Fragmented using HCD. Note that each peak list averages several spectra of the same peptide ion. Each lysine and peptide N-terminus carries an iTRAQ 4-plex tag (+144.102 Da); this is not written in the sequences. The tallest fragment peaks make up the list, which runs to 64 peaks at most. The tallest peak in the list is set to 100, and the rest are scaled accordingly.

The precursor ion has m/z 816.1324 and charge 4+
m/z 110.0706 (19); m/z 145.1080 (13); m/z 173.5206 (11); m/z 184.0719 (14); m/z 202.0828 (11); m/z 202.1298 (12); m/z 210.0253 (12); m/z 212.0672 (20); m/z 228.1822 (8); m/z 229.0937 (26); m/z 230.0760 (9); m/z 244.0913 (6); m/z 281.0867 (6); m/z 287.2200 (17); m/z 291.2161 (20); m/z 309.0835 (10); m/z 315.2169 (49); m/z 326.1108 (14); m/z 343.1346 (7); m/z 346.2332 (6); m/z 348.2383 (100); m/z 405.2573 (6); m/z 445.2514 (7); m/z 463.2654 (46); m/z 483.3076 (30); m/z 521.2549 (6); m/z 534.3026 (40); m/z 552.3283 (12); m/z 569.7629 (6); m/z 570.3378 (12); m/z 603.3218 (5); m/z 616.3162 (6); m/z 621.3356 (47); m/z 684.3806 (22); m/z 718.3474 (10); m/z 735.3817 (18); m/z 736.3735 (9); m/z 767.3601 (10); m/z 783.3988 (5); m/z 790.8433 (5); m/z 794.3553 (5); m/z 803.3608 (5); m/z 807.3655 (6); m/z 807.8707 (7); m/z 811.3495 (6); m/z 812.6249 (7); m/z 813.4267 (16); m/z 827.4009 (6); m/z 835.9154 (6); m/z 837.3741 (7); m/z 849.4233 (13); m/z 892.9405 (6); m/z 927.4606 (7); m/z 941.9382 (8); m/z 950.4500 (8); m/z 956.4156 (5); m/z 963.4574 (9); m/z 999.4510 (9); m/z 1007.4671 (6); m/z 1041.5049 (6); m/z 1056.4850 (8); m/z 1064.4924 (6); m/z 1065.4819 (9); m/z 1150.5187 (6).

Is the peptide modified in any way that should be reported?
No modifications to list.

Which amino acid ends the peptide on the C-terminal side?
K, that is, lysine.

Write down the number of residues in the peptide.
Residue count: 27.

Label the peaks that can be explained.
y2 (348.2383) | b2 (315.2169) | y5 (621.3356) | y3 (463.2654) | y4 (534.3026) | b4 (483.3076) | int(NN) (229.0937) | b6 (684.3806) | y1 (291.2161) | y6 (735.3817) | a2 (287.2200) | b7 (813.4267) | int(SN-H2O) (184.0719) | y7 (849.4233) | whole tag (145.1080) | b5 (570.3378) | b1 (202.1298) | b5-H2O (552.3283) | int(SN) (202.0828) | y6-NH3 (718.3474) | y6 iso1 (736.3735) | y8 (963.4574) | int(ND) (230.0760) | b15-NH3 2+ (941.9382) | b15 2+ (950.4500) | b8 (927.4606) | int(NNN) (343.1346) | y3-H2O (445.2514) | int(NE) (244.0913) | b9 (1041.5049) | b17 2+ (1064.4924) | b16 2+ (1007.4671) | b13 2+ (835.9154) | b13-NH3 2+ (827.4009) | b14 2+ (892.9405) | int(NKND) (616.3162) | y5-H2O (603.3218)

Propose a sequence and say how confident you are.
GLPASNENNNENKNDNNGNNNNSADGK
Reliability: 99%
Other candidates: -

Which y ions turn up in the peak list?
y1, y2, y3, y4, y5, y6, y7 and y8.

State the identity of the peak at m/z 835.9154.
The identity of the m/z 835.9154 peak is b13 2+: the first 13 residues (GLPASNENNNENK), charge 2+.